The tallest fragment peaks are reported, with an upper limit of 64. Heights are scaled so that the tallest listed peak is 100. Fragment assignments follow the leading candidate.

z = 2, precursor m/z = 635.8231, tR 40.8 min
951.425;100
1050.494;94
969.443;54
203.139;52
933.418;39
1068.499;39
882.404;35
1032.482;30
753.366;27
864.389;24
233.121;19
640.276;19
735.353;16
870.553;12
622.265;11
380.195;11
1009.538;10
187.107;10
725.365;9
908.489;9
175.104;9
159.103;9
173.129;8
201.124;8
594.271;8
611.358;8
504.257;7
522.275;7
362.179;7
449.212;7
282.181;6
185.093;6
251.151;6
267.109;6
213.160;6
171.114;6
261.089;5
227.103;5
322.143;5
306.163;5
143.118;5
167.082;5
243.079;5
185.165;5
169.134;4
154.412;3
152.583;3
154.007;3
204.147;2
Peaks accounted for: 203.139 is y2, 261.089 is b2, 640.276 is b5, 753.366 is b6, 882.404 is b7, 969.443 is b8, 1068.499 is b9, 243.079 is b2-18, 622.265 is b5-18, 735.353 is b6-18, 864.389 is b7-18, 951.425 is b8-18, 1050.494 is b9-18, 725.365 is a6, 185.165 is internal-VL-28, 187.107 is internal-SV, 213.160 is internal-VL, 251.151 is internal-HL, 267.109 is internal-EH, 380.195 is internal-LEH
Assignment: EMLEHLESVLA
Chance of being right: 0.99
PTMs: none; Chemical formula: C55H91N13O19S; Mass error: +3.3 ppm; Bond coverage: 6 of 10; Protein match: Probable alpha,alpha-trehalose-phosphate synthase [UDP-forming] 7 (TPS7, Q9LMI0); Species: Arabidopsis thaliana; Termini: one end was not made by the enzyme

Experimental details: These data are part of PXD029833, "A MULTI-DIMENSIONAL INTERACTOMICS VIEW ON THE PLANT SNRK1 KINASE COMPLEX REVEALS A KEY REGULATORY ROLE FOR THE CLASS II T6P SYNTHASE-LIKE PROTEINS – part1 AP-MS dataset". Organism(s): Arabidopsis thaliana. Enzyme: trypsin.